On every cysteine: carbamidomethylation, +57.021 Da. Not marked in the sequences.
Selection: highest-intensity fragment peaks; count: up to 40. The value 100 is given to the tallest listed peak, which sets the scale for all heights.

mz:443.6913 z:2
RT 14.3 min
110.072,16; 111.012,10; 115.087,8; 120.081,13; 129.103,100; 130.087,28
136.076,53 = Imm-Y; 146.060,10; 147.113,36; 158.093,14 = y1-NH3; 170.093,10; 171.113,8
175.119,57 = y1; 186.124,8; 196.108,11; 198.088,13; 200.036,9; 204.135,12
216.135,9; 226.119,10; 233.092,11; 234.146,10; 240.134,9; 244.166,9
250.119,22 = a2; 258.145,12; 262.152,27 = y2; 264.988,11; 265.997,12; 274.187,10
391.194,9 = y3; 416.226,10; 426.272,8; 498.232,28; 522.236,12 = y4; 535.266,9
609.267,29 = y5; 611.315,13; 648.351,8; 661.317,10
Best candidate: NYSMESR (confident, 98%)
Formula: C35H55N11O14S | Monoisotopic mass: 885.3651 Da | Precursor error: +3.4 ppm | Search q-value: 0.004 | Source protein: Tetratricopeptide repeat protein 39A (Ttc39a, A2ACP1) | Location: 543-549 | Taxon: Mus musculus | Precursor neutral mass: 885.368 Da | Order not fixed by the main ion series: N1-Y2

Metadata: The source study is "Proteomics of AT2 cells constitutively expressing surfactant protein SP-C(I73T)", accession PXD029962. The sample derives from Mus musculus. Recorded for this sample: strain: C57BL/6J; material: isolated lung alveolar type 2 cells; genotype: Sftpc I73T knock-in (I73T/CreERT). The proteins were cleaved with trypsin. The peptide ions were fragmented by HCD; the mass spectrometer was Q Exactive HF.